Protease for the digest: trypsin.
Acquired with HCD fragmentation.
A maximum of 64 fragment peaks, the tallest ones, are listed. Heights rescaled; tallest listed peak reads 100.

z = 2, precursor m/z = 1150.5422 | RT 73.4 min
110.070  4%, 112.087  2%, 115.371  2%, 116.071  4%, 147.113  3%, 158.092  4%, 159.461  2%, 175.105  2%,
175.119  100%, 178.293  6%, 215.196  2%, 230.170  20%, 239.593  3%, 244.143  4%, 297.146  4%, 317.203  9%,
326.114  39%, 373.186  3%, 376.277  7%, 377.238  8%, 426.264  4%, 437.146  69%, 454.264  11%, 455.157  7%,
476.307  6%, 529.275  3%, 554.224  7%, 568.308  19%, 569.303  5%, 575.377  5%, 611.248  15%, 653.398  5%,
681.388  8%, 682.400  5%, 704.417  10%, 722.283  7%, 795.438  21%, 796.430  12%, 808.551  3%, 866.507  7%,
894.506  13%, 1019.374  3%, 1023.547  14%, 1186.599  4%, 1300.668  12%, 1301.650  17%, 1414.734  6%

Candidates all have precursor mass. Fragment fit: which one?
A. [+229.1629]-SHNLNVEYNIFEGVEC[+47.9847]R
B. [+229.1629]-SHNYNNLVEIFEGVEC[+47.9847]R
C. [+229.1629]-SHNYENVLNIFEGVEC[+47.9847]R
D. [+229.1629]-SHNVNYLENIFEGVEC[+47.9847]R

A, [+229.1629]-SHNLNVEYNIFEGVEC[+47.9847]R. Matched fragment ions of the b and y series: 14 for A, 9 for B, 10 for C and 10 for D.

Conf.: 0.90
Annotated peaks:
- 175.119: y1
- 437.146: y3-H2O
- 326.114: y2
- 795.438: b5
- 230.170: tag ion
- 568.308: b3
- 611.248: y5
- 1023.547: b7
- 894.506: b6
- 1300.668: b9
- 454.264: b2
- 317.203: b1
- 681.388: b4
- 554.224: y4
- 722.283: y6-H2O
- 455.157: y3
- 866.507: a6
- 653.398: a4
- 426.264: a2
- 158.092: y1-NH3
- 1186.599: b8
- 110.070: immonium H
- 112.087: immonium R-NH3